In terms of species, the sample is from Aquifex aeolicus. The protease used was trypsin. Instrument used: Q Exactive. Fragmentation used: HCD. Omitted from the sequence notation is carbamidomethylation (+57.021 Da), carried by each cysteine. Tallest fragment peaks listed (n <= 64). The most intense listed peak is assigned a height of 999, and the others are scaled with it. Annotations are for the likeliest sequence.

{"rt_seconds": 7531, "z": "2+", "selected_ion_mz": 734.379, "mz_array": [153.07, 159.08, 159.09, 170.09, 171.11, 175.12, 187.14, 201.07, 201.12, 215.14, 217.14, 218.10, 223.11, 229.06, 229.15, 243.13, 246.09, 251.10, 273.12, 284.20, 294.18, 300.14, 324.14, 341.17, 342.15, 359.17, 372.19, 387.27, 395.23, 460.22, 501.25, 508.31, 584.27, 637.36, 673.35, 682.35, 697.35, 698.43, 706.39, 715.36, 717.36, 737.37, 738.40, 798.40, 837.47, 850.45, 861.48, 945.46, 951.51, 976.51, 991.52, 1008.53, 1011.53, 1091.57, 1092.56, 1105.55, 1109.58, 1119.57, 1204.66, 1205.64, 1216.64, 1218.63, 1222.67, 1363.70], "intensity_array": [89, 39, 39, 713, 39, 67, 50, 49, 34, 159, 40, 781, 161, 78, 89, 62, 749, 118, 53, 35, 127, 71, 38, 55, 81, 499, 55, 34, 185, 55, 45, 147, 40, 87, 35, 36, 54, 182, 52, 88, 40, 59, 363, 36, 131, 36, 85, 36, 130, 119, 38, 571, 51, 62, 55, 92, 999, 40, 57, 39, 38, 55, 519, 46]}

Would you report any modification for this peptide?
The answer is no.

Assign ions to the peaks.
294.18 is y_2 +FK; 395.23 is y_3 +T; 508.31 is y_4 +L; 637.36 is y_5 +E; 738.40 is y_6 +T; 837.47 is y_7 +V; 951.51 is y_8 +N; 1008.53 is y_9 +G; 1109.58 is y_10 +T; 1222.67 is y_11 +L; 246.09 is b_2 +NM; 359.17 is b_3 +L; 460.22 is b_4 +T; 991.52 is y_9-NH3; 1091.57 is y_10-H2O; 1092.56 is y_10-NH3; 1204.66 is y_11-H2O; 1205.64 is y_11-NH3; 229.06 is b_2-NH3; 341.17 is b_3-H2O; 342.15 is b_3-NH3; 218.10 is a_2; 159.08 is internal-TG; 187.14 is internal-LT-CO; 201.12 is internal-VT; 215.14 is internal-LT; 243.13 is internal-EL; 273.12 is internal-TGN; 372.19 is internal-TGNV

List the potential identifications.
NMLTGNVTELTFK
Certainty: 99%
Other contenders: none